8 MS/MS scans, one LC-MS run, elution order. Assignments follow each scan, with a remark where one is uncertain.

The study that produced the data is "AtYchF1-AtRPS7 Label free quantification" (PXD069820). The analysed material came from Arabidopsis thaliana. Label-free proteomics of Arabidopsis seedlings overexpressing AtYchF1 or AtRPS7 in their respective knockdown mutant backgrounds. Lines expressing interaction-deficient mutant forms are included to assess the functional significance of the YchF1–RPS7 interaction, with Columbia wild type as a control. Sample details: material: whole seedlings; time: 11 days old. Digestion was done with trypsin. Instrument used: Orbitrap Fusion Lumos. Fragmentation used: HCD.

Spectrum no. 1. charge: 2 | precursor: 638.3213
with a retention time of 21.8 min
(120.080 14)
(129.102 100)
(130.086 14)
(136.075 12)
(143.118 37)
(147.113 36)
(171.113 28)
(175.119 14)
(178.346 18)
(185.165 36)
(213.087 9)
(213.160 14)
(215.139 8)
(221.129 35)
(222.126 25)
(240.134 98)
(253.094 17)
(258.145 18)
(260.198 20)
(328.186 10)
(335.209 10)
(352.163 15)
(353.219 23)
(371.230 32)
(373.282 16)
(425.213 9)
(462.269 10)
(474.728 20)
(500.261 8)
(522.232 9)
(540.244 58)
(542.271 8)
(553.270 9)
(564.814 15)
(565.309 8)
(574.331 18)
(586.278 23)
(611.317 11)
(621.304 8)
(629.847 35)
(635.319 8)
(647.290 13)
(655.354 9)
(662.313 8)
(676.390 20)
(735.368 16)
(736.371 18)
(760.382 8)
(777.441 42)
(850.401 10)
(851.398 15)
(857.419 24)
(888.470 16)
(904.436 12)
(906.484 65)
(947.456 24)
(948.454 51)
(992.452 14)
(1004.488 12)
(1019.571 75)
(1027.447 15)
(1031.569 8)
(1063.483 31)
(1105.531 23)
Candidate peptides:
  AVTFSDLHTER, 0.90
Calculated monoisotopic mass: 1274.6255 Da
Marked peaks:
immonium F 120.080
a2+ 143.118
b2+ 171.113
y1+ 175.119
y5++ 328.186
y4+ 542.271
y9++ 553.270
y5+ 655.354
y7+ 857.419
y8+ 1004.488
y9+ 1105.531
Likely also present: EKIETSTDILK/2 at m/z 638.85, with y1+ 147.113, b2+ 258.145, y2+ 260.198, b3+ 371.230, y3+ 373.282, y6+ 676.390, y7+ 777.441, b8+ 904.436, y8+ 906.484, y9+ 1019.571

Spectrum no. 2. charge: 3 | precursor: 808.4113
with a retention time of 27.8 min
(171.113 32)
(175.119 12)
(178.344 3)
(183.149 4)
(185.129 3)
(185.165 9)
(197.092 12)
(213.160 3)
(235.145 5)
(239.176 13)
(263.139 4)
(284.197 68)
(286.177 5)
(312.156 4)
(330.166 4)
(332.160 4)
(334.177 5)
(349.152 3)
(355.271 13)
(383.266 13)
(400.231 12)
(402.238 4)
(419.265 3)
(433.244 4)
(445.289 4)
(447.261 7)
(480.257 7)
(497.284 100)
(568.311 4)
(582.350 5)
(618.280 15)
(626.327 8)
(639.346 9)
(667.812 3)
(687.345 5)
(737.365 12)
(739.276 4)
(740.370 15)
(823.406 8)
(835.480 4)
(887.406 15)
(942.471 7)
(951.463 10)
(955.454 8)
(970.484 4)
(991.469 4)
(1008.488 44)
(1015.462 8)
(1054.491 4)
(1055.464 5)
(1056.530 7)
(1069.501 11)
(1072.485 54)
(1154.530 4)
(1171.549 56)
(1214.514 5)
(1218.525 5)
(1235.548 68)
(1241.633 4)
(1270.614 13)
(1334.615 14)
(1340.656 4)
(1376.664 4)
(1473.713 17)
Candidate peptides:
  GLEQLKADDLTGINDEEHAAKR, 0.90
Calculated monoisotopic mass: 2422.2088 Da
Marked peaks:
b2+ 171.113
y1+ 175.119
y4+ 445.289
y5+ 582.350
y7-NH3+ 823.406
y8+ 955.454
b9+ 970.484
y9+ 1069.501
b12+ 1241.633
y12+ 1340.656

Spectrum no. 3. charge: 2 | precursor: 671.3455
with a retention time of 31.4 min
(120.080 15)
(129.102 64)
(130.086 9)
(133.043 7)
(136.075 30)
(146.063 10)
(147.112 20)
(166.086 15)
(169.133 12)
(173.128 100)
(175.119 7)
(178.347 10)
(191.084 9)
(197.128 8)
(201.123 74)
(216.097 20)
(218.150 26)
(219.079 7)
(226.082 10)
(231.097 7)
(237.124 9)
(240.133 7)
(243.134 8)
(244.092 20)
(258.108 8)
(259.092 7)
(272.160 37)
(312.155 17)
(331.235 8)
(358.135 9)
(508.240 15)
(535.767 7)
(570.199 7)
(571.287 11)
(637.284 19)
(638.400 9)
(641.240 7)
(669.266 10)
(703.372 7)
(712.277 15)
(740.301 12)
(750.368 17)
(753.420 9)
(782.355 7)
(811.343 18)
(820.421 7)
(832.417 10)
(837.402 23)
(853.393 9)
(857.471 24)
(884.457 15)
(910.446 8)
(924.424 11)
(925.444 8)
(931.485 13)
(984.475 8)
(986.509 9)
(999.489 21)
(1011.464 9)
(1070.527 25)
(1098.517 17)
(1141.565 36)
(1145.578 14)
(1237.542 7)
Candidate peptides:
  SLAADMDAHVLKA, 0.99
Calculated monoisotopic mass: 1340.6758 Da
Marked peaks:
a2+ 173.128
b2+ 201.123
y2+ 218.150
AAD internal 258.108
b3+ 272.160
y3+ 331.235
y10++ 535.767
y11++ 571.287
y6+ 638.400
y7+ 753.420
y8+ 884.457
y9+ 999.489
b10+ 1011.464
y10+ 1070.527
y11+ 1141.565
Likely also present: NENFSIETMEK/2 at m/z 671.30, with y1+ 147.112, b2+ 244.092, b3+ 358.135, y4+ 508.240, y5+ 637.284, y6+ 750.368, y7+ 837.402, y8+ 984.475, y9+ 1098.517

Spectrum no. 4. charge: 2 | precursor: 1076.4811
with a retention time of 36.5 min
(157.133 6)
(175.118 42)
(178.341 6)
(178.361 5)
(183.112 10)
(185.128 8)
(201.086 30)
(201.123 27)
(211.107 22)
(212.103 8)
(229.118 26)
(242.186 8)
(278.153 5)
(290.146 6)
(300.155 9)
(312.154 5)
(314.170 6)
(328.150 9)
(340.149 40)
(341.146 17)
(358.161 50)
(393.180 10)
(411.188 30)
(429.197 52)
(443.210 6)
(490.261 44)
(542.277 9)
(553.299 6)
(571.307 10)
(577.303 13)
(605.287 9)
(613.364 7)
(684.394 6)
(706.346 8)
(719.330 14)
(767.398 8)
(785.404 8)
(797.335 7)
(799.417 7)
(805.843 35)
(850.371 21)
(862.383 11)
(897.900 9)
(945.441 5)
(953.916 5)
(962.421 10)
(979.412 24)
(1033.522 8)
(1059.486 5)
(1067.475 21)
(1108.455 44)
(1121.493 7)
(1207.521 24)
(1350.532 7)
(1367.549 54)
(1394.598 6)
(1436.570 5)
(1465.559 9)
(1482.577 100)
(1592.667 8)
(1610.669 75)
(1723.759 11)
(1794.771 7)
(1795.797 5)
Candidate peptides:
  EVEAIKDC(cam)VEEMNDTVDR, 0.99
Calculated monoisotopic mass: 2150.9460 Da
Marked peaks:
AI-CO internal 157.133
y1+ 175.118
AI internal 185.128
EA internal 201.086
a2+ 201.123
b2-H2O+ 211.107
b2+ 229.118
IK internal 242.186
y2+ 290.146
VEA internal 300.155
EAI internal 314.170
b3-H2O+ 340.149
b3+ 358.161
b4-H2O+ 411.188
b4+ 429.197
y4+ 490.261
b5+ 542.277
y5+ 605.287
y6+ 719.330
b7-H2O+ 767.398
b7+ 785.404
y13-NH3++ 797.335
y13++ 805.843
y7+ 850.371
y14++ 862.383
y15++ 897.900
b8+ 945.441
y16-NH3++ 953.916
y16++ 962.421
y8+ 979.412
precursor-H2O++ 1067.475
y9+ 1108.455
y10+ 1207.521
y11-NH3+ 1350.532
y11+ 1367.549
y12-NH3+ 1465.559
y12+ 1482.577
y13-H2O+ 1592.667
y13+ 1610.669
y14+ 1723.759

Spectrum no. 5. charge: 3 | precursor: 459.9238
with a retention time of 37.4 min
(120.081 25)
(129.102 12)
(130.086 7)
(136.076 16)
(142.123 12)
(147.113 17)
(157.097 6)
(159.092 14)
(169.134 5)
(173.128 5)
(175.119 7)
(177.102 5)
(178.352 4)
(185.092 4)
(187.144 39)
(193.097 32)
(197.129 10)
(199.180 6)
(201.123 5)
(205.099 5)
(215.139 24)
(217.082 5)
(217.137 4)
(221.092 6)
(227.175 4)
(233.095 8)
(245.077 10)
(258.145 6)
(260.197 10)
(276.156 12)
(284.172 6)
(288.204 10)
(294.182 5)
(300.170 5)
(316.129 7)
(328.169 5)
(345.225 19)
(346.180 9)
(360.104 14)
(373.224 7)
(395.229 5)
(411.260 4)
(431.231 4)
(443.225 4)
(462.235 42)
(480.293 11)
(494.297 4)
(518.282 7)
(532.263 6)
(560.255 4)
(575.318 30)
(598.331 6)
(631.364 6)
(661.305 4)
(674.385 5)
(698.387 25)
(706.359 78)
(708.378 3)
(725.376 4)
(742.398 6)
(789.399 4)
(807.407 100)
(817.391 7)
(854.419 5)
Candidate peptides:
  SPILLEMNPVHK, 0.90
Calculated monoisotopic mass: 1376.7486 Da
Marked peaks:
y1-H2O+ 129.102
y1-NH3+ 130.086
y1+ 147.113
a2+ 157.097
b2+ 185.092
y2+ 284.172
b4+ 411.260
y4+ 480.293
y6+ 725.376
y7+ 854.419

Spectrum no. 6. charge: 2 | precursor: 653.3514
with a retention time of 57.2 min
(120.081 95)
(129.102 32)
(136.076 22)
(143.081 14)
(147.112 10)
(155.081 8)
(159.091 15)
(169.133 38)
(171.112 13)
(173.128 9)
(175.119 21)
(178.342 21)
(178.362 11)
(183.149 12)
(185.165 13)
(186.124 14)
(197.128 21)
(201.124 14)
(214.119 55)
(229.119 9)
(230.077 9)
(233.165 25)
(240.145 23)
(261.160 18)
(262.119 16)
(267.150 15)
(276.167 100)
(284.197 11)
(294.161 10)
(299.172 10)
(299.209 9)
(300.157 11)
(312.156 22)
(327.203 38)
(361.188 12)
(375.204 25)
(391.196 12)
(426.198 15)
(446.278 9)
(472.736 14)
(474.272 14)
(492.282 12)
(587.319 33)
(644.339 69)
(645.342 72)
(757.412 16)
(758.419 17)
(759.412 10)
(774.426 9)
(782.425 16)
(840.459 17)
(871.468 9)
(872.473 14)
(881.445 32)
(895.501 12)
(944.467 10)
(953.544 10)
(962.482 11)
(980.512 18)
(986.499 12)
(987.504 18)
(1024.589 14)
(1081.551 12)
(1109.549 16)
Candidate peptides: unknown
Part of the spectrum fits: IFNVLGEPVDNLGPVDTR/3 at m/z 652.35, with y1+ 175.119, b2+ 261.160, y2+ 276.167, b3+ 375.204, y3+ 391.196, b4+ 474.272, y5+ 587.319, y6+ 644.339, y8+ 871.468

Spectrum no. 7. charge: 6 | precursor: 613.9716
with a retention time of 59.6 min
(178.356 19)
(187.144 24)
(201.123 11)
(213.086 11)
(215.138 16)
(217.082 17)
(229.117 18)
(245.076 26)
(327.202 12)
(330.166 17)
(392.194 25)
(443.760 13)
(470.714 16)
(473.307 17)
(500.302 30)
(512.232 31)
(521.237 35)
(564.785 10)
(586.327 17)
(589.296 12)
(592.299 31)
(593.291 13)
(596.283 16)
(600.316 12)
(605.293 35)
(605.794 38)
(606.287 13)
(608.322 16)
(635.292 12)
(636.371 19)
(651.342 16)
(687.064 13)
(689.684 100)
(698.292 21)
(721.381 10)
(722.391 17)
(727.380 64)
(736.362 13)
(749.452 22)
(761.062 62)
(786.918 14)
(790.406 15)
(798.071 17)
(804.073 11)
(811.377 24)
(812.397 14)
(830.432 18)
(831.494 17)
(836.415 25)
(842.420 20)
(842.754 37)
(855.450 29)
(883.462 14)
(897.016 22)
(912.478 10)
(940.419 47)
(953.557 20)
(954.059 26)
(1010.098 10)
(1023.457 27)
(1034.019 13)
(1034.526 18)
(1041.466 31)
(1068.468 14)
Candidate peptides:
  TALHDC(cam)LETIDETLDELHETVEDLHLYPTKK, 0.99
Calculated monoisotopic mass: 3677.7771 Da
Marked peaks:
TI-CO internal 187.144
TV internal 201.123
TI internal 215.138
DE-CO internal 217.082
ID internal 229.117
DE internal 245.076
PTK internal 327.202
TID internal 330.166
y7++ 443.760
b8++ 470.714
y4+ 473.307
y8++ 500.302
b9-H2O++ 512.232
b9++ 521.237
y15+++ 608.322
b11++ 635.292
y5+ 636.371
y16+++ 651.342
y17+++ 689.684
b6+ 698.292
y12++ 722.391
y18+++ 727.380
y6+ 749.452
y19+++ 761.062
y13++ 786.918
y20+++ 804.073
b7+ 811.377
y21+++ 842.420
y21+++ isotope 842.754
y14++ 855.450
b8+ 940.419
b9-H2O+ 1023.457
y17++ 1034.019
y17++ isotope 1034.526
b9+ 1041.466

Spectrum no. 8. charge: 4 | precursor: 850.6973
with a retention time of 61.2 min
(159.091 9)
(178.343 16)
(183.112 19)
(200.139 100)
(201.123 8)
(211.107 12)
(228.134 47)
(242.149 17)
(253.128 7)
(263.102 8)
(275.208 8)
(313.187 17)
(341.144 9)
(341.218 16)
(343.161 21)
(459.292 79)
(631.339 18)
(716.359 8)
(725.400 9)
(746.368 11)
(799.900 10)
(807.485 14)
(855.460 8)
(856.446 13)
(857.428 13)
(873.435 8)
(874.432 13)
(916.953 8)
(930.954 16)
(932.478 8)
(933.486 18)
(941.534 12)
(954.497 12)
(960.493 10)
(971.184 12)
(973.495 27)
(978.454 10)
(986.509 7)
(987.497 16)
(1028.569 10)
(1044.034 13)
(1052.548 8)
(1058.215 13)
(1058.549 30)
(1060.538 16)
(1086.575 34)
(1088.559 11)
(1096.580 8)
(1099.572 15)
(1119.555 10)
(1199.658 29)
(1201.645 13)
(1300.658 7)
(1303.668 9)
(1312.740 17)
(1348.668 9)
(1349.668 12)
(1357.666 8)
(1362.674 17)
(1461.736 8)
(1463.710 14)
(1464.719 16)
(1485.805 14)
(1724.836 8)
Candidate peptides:
  NLDFLEMWRPFLQPYHLIIVQDGDPSKK, 0.90
Calculated monoisotopic mass: 3398.7486 Da
Source protein: UDP-arabinopyranose mutase 2 (RGP2, Q9LFW1)
Marked peaks:
immonium W 159.091
a2+ 200.139
b2-NH3+ 211.107
b2+ 228.134
LQ internal 242.149
DF internal 263.102
y2+ 275.208
PSK internal 313.187
IVQ internal 341.218
b3+ 343.161
y4+ 459.292
y6+ 631.339
y13++ 725.400
y7+ 746.368
y15++ 855.460
y8+ 874.432
y9+ 973.495
y26+++ 1058.215
y26+++ isotope 1058.549
y10+ 1086.575
y11+ 1199.658
y12+ 1312.740